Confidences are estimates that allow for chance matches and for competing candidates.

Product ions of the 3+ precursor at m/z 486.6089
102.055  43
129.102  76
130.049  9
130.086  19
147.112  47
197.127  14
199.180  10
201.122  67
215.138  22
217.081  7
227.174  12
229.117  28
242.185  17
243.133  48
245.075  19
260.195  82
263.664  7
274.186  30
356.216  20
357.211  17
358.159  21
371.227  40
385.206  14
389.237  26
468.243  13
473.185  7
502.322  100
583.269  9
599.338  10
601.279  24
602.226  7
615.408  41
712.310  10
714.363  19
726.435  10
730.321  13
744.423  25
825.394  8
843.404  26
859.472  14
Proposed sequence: none found
Neutral mass: 1456.805 Da

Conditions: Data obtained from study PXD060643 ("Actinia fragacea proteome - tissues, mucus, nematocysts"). The sample under study is from Actinia fragacea. Sample details: extract: SDT buffer protein extract, trypsin digest. The enzyme used for digestion was trypsin. Data acquired on Q Exactive HF.